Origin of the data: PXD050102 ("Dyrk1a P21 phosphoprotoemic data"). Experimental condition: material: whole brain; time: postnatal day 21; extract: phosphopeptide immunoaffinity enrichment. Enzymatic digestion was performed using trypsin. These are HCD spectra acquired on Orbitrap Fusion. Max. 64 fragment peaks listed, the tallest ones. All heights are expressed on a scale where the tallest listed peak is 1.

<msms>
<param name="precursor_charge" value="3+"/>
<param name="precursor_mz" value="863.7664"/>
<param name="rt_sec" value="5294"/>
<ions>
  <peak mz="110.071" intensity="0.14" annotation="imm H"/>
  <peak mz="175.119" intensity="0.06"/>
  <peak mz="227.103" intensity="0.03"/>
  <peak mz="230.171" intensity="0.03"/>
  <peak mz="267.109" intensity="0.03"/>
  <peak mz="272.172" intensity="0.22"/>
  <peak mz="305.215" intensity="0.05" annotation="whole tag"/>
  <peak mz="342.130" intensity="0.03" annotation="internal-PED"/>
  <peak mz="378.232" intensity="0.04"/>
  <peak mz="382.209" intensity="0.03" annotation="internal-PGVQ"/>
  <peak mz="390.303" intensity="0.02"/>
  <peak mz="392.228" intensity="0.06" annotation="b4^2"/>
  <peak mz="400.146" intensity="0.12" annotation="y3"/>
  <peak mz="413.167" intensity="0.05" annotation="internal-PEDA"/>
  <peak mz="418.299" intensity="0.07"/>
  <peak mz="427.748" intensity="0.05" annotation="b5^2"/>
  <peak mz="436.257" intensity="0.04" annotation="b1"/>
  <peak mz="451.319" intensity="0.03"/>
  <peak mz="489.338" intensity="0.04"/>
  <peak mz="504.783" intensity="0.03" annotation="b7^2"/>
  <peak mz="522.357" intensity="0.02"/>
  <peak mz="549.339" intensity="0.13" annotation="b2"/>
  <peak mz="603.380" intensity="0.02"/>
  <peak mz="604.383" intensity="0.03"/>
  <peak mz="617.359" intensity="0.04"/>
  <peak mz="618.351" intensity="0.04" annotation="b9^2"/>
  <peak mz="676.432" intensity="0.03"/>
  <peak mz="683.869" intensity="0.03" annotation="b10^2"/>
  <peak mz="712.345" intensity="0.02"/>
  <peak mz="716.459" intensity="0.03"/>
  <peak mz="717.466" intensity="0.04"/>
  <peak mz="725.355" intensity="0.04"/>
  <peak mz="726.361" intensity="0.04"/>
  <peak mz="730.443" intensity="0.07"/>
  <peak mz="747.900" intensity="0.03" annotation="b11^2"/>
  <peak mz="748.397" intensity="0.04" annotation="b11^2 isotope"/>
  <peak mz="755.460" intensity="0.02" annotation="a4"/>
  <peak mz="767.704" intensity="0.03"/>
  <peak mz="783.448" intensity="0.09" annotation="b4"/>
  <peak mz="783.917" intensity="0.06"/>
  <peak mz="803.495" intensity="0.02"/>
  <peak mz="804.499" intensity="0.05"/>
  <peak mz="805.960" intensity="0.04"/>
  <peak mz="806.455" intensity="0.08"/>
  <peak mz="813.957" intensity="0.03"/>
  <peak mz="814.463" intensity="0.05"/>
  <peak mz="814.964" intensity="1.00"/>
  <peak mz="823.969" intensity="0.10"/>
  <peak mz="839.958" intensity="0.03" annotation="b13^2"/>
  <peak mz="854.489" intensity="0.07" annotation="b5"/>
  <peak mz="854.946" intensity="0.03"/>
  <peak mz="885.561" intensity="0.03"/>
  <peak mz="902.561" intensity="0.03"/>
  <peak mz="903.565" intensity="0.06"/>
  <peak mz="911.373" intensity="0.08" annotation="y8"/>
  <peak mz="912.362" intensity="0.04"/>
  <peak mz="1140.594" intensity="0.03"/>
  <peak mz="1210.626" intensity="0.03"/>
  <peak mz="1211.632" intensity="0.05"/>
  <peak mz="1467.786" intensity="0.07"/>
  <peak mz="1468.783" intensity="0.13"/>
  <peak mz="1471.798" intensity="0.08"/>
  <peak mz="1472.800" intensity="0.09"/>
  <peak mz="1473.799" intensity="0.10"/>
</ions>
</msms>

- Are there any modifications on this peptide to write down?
  Yes, the peptide carries a TMTpro tag on the N-terminus.

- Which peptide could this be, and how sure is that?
    (tmtpro)-MLPHAPGVQMQAIPEDAVHED | 99%

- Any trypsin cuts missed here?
  Count: 0.

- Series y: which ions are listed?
  y3 and y8.

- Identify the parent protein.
  Histone deacetylase 2 (Hdac2, P70288), residues 373 to 393.

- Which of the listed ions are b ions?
  b1, b2, b4, b5, b7, b9, b10, b11 and b13.